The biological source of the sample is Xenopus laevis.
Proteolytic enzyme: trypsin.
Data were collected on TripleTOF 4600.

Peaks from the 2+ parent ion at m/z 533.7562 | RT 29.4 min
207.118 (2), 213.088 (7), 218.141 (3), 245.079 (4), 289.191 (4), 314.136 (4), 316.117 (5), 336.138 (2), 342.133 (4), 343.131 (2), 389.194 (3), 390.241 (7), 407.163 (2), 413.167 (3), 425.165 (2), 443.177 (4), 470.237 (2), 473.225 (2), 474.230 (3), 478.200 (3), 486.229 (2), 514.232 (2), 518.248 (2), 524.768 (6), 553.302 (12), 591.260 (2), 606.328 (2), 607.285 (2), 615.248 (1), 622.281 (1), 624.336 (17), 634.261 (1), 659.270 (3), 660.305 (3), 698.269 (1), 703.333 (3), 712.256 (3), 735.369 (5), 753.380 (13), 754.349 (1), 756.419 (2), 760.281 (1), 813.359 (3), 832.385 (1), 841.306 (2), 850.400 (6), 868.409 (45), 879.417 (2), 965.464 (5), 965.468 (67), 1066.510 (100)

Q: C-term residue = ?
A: The residue is lysine (K).

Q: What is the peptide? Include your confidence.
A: TPDEAYTAAK
Posterior probability: 99%

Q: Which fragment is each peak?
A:
289.191 y(3)
314.136 b(3)
316.117 internal DEA
342.133 internal PDE
390.241 y(4)
413.167 internal PDEA
425.165 b(4)-18
443.177 b(4)
474.230 y(9)-18(2+)
553.302 y(5)
606.328 y(6)-18
624.336 y(6)
659.270 b(6)-18
735.369 y(7)-18
753.380 y(7)
850.400 y(8)-18
868.409 y(8)
965.464 y(9)
1066.510 precursor

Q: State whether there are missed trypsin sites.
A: Missed cleavages: none.

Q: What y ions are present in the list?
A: y3, y4, y5, y6, y7, y8 and y9.